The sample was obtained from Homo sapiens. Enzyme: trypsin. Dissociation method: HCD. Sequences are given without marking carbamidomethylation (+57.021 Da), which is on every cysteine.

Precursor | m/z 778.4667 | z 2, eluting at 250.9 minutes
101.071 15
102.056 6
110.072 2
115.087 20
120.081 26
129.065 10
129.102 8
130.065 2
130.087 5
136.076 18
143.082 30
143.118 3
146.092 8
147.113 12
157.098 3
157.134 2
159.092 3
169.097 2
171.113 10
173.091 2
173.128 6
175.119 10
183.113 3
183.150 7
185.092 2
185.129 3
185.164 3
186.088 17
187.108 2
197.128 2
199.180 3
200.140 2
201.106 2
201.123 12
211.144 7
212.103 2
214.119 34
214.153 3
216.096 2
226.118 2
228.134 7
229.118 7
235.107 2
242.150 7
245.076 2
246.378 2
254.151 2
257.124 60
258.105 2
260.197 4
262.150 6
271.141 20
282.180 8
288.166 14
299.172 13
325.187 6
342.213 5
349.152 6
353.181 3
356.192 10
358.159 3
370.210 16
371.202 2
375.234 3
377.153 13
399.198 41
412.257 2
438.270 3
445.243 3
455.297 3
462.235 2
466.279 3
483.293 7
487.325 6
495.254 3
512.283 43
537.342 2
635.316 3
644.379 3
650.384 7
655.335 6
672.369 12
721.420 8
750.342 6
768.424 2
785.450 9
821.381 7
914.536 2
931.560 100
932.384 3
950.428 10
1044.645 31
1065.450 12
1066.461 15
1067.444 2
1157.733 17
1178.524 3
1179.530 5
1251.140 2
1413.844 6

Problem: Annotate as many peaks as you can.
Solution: 101.071 [immonium Q]; 115.087 [a(1)]; 129.065 [internal AG]; 129.102 [y(1)-H2O]; 130.087 [y(1)-NH3]; 136.076 [immonium Y]; 143.082 [b(1)]; 147.113 [y(1)]; 157.134 [internal LA-CO]; 183.150 [internal LP-CO]; 185.129 [internal LA]; 186.088 [internal GQ]; 200.140 [internal NL-CO]; 211.144 [internal LP]; 214.119 [b(2)]; 214.153 [internal QL-CO]; 228.134 [internal NL]; 235.107 [internal AY]; 242.150 [internal QL]; 257.124 [internal AGQ]; 260.197 [y(2)]; 271.141 [b(3)]; 282.180 [internal PLA]; 299.172 [internal GQL]; 349.152 [internal AYN]; 370.210 [internal AGQL]; 371.202 [a(4)]; 399.198 [b(4)]; 412.257 [internal GQLL]; 445.243 [internal PLAY]; 462.235 [internal LAYN]; 466.279 [y(8)^2+]; 487.325 [y(4)]; 495.254 [b(5)-NH3]; 512.283 [b(5)]; 650.384 [y(5)]; 672.369 [internal PLAYNL]; 721.420 [y(6)]; 914.536 [y(8)-NH3]; 931.560 [y(8)]; 1044.645 [y(9)]; 1157.733 [y(10)]; 1413.844 [y(13)]

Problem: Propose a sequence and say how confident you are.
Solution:
  [Carbamyl]-VAGQLLPLAYNLLK (99%)

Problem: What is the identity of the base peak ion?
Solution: The peak at m/z 931.560 is assigned to y(8), which represents the last 8 residues (PLAYNLLK), charge 1+.